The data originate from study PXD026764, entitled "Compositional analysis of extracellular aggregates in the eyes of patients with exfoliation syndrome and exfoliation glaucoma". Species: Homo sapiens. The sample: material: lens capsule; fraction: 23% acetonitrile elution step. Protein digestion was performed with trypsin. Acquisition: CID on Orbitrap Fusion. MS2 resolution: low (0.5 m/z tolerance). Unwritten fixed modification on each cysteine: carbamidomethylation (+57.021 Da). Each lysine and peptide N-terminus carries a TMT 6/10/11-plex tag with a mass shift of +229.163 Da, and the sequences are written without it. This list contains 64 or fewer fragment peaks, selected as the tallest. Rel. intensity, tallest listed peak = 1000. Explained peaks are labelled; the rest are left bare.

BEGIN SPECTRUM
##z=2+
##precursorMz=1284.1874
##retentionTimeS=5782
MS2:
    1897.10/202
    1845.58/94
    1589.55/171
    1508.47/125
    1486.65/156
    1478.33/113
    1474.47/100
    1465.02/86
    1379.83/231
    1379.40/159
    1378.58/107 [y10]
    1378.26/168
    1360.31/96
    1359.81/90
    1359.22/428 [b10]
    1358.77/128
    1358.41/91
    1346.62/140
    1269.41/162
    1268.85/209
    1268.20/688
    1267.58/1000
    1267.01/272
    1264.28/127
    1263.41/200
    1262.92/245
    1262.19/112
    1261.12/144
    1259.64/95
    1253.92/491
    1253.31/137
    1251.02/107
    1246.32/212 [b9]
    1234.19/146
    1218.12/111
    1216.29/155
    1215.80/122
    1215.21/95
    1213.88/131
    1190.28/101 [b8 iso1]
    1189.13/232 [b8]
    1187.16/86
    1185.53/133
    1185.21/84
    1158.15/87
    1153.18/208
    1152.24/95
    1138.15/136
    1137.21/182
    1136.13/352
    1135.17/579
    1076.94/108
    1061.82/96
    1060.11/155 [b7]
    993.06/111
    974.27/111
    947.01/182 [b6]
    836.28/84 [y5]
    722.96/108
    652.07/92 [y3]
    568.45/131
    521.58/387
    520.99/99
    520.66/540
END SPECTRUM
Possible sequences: {"TDLEMQIEGLNEELAYLK": 0.35}